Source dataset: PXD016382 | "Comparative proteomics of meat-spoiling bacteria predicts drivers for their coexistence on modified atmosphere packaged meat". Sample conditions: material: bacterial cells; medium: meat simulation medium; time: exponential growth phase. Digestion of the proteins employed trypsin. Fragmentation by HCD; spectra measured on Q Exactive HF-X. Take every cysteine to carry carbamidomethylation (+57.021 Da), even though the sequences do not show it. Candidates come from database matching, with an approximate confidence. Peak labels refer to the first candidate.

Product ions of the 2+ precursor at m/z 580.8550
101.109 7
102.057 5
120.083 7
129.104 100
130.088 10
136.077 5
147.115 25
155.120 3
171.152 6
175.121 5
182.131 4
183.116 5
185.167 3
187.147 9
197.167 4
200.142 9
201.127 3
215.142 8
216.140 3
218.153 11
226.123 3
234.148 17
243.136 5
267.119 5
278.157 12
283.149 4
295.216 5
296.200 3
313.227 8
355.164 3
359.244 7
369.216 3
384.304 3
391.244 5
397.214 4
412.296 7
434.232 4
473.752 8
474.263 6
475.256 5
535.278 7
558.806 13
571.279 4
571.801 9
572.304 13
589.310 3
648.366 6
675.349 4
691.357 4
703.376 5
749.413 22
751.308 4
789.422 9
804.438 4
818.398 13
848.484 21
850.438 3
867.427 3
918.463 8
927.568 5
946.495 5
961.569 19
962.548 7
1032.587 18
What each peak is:
147.115 → y1+ +K
234.148 → y2+ +S
434.232 → y4+ +AE
535.278 → y5+ +T
648.366 → y6+ +L
749.413 → y7+ +T
848.484 → y8+ +V
961.569 → y9+ +I
200.142 → b2+ +KA
313.227 → b3+ +I
412.296 → b4+ +V
927.568 → b9+
129.104 → y1-H2O+
130.088 → y1-NH3+
216.140 → y2-H2O+
182.131 → b2-H2O+
183.116 → b2-NH3+
295.216 → b3-H2O+
296.200 → b3-NH3+
101.109 → a1+
384.304 → a4+
102.057 → imm E
Leading candidate: KAIVTLTAESK
P(correct): 99%
Next best: none found
Mods: none
Formula: C51H93N13O17
Monoisotopic mass: 1159.6812 Da
Share of listed intensity explained: 53%
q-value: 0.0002
Observed mass: 1159.695 Da